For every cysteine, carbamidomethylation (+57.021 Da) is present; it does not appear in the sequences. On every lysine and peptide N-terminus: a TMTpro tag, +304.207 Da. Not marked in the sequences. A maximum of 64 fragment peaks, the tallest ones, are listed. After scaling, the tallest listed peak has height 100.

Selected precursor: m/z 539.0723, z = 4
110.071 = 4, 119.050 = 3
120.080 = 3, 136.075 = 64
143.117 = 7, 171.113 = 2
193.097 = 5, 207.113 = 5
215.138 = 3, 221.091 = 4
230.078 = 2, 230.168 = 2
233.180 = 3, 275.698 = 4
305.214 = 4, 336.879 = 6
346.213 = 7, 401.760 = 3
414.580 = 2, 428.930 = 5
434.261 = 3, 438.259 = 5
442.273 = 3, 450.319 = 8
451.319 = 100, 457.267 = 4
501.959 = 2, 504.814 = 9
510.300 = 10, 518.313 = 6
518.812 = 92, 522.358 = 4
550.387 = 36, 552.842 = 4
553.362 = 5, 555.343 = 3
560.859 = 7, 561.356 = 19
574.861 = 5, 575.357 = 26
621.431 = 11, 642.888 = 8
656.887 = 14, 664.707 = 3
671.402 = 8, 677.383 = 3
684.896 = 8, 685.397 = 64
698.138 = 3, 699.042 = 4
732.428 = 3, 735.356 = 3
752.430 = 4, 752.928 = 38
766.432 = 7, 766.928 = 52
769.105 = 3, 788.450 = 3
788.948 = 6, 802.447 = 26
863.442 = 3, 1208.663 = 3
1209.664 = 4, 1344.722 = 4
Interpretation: ELVRPHIYGYAVK 0.99
Modified residues: only the fixed ones
Intensity explained: 71%
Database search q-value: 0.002
Protein's organism: Homo sapiens
Measured neutral mass: 2152.260 Da
Specificity: one end was not made by the enzyme
Residues whose order the peaks leave open: L2-R4, P5-H6
Peaks accounted for:
H immonium 110.071
Y immonium 136.075
AV-CO internal 143.117
AV internal 171.113
YG-CO internal 193.097
YG internal 221.091
y2^2 275.698
cleaved tag 305.214
b6^3 346.213
b4^2 401.760
b1 434.261
b8^3 438.259
y1 451.319
b9^3 457.267
b6-NH3^2 510.300
b6^2 518.812
y2 550.387
b7^2 575.357
y3 621.431
b8^2 656.887
b9^2 685.397
b10^2 766.928
b11^2 802.447

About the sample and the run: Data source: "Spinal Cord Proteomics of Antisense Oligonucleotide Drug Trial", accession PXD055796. This one is from Homo sapiens. Sample details: run type: fraction series; material: spinal cord tissue; extract: high-pH reversed-phase peptide fraction; fraction: 23. Proteins were digested with trypsin. Instrument used: Orbitrap Astral. Fragmentation used: HCD.